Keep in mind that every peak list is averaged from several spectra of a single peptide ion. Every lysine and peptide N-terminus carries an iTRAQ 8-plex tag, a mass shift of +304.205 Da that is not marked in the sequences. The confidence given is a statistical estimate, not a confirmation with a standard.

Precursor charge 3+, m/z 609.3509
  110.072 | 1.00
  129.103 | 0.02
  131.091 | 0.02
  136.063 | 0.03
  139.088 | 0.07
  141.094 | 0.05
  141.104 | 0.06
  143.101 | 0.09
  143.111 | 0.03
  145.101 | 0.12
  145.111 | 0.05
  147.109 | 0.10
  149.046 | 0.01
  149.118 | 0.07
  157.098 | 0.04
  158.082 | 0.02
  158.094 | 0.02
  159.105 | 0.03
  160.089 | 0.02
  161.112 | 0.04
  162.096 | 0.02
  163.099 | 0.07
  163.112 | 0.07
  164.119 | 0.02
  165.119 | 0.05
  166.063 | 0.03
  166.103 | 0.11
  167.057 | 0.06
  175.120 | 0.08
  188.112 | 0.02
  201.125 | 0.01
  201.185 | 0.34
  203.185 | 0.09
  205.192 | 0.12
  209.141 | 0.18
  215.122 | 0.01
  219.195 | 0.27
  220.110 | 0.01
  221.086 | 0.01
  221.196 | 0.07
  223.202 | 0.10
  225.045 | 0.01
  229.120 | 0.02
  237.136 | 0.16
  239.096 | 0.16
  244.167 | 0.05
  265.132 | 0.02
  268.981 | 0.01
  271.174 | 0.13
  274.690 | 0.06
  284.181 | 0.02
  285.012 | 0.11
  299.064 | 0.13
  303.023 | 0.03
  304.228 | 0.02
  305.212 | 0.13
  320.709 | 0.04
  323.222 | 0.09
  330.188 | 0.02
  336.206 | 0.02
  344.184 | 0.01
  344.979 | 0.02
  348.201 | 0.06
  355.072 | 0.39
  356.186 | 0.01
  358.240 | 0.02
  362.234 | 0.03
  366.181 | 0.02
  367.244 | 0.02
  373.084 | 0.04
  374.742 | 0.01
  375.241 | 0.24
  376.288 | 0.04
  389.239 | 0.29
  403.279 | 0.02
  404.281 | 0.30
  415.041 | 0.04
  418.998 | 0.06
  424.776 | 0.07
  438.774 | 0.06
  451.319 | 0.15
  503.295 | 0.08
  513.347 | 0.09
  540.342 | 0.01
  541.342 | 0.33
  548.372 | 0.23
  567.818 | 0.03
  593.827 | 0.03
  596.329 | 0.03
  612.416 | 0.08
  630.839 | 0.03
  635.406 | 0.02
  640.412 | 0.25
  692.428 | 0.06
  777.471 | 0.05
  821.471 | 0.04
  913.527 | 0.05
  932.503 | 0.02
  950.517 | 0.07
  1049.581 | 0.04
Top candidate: VHVHVEEGSPK [high, 99%]
Mods: only the fixed ones
Theoretical neutral mass: 1825.0308 Da
Matched intensity: 50%
Stretches of unproven order: none
Fragment ions:
- 110.07: imm(H)
- 201.13: internal-VE-28
- 209.14: internal-HV-28
- 229.12: internal-VE
- 237.14: internal-HV
- 271.17: b2^2
- 274.69: y2^2
- 305.21: intact tag
- 320.71: b3^2
- 336.21: internal-VHV
- 366.18: internal-HVE
- 376.29: a1
- 389.24: b4^2
- 404.28: b1
- 438.77: b5^2
- 451.32: y1
- 503.30: b6^2
- 513.35: a2
- 541.34: b2
- 548.37: y2
- 567.82: b7^2
- 593.83: y8^2
- 596.33: b8^2
- 612.42: a3
- 630.84: b9-18^2
- 635.41: y3
- 640.41: b3
- 692.43: y4
- 777.47: b4
- 821.47: y5
- 913.53: precursor^2
- 932.50: y6-18
- 950.52: y6
- 1049.58: y7

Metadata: This one is from Escherichia coli. Fragmented using HCD.